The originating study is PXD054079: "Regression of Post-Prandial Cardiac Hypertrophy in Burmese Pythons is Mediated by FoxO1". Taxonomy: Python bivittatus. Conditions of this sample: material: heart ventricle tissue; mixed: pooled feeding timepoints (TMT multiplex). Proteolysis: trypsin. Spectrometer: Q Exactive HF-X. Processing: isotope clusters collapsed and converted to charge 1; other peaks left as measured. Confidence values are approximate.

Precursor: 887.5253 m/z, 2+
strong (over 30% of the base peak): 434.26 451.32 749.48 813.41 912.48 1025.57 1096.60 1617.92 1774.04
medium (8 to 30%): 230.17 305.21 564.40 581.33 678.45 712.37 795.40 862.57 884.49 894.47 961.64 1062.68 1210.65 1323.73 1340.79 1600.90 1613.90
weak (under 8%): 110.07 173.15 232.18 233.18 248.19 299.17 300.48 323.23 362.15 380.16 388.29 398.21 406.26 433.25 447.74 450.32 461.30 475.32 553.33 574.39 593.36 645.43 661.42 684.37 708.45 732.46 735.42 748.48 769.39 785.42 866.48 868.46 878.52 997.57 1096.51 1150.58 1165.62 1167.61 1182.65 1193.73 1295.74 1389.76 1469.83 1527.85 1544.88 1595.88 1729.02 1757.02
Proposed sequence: (+304.21)-EFMTVLANIK(+304.21), very strong
Chemical formula: C69[13C]14H138N14[15N]4O21S | Calculated monoisotopic mass: 1773.0356 Da | Precursor error: +0.3 ppm | Share of listed intensity explained: 75% | Organism: Python bivittatus | Measured neutral mass: 1773.036 Da | Order not fixed by the main ion series: none
Interpreted peaks:
m/z 299.17: int(LAN)
m/z 305.21: whole tag
m/z 362.15: int(FMT-18)
m/z 380.16: int(FMT)
m/z 406.26: a(1)
m/z 434.26: b(1)
m/z 451.32: y(1)
m/z 553.33: a(2)
m/z 564.40: y(2)
m/z 581.33: b(2)
m/z 661.42: y(3)-17
m/z 678.45: y(3)
m/z 684.37: a(3)
m/z 712.37: b(3)
m/z 732.46: y(4)-17
m/z 749.48: y(4)
m/z 785.42: a(4)
m/z 795.40: b(4)-18
m/z 813.41: b(4)
m/z 862.57: y(5)
m/z 878.52: p-18^2+
m/z 884.49: a(5)
m/z 894.47: b(5)-18
m/z 912.48: b(5)
m/z 961.64: y(6)
m/z 997.57: a(6)
m/z 1025.57: b(6)
m/z 1062.68: y(7)
m/z 1096.60: b(7)
m/z 1182.65: a(8)
m/z 1193.73: y(8)
m/z 1210.65: b(8)
m/z 1295.74: a(9)
m/z 1323.73: b(9)
m/z 1340.79: y(9)
m/z 1774.04: p